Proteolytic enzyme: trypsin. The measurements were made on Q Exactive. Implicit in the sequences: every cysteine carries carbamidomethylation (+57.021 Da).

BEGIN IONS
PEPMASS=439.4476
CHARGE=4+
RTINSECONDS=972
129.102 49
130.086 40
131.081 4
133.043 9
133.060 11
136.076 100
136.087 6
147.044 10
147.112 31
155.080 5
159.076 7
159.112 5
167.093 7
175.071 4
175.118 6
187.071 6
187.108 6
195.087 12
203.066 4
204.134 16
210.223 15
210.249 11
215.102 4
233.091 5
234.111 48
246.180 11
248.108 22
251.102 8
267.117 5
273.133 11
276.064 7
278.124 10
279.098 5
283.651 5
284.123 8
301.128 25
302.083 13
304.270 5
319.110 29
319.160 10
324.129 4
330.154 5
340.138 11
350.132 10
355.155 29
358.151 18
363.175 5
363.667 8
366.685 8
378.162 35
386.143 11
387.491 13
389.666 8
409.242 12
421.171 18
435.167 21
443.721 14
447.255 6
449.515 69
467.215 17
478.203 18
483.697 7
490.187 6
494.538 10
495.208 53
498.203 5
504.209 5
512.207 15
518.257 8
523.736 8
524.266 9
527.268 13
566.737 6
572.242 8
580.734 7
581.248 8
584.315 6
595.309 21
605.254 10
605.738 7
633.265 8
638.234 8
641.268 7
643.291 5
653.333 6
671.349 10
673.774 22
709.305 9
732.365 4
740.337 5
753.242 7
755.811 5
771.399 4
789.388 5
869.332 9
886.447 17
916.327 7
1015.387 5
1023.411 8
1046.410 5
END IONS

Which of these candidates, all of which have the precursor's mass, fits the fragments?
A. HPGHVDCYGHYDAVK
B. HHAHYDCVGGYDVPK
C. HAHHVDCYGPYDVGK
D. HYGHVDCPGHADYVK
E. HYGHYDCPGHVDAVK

Choice D, HYGHVDCPGHADYVK.

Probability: 99%
Identified fragments:
129.102	y1-H2O
130.086	y1-NH3
133.043	imm(C(cam))
136.076	imm(Y)
147.112	y1
155.080	int(PG)
159.076	int(AD-CO)
167.093	int(GH-CO)
187.071	int(AD)
187.108	int(VD-CO)
195.087	int(GH)
215.102	int(VD)
246.180	y2
248.108	b4^2+
251.102	int(DY-CO)
273.133	a2
276.064	int(DC)
279.098	int(DY)
301.128	b2
324.129	int(HAD)
330.154	a3
340.138	b3-H2O
350.132	int(ADY)
355.155	b6^2+
358.151	b3
363.175	int(PGHA)
366.685	y6^2+
378.162	int(DYV)
387.491	b10^3+
409.242	y3
435.167	b7^2+
443.721	y8^2+
449.515	b12^3+
467.215	a4
478.203	int(PGHAD)
483.697	b8^2+
495.208	b4
512.207	b9^2+
523.736	y9^2+
524.266	y4
572.242	y10-H2O^2+
580.734	b10^2+
581.248	y10^2+
595.309	y5
641.268	int(PGHADY)
673.774	b12^2+
709.305	b6
732.365	y6
789.388	y7
869.332	b7
886.447	y8
1023.411	b9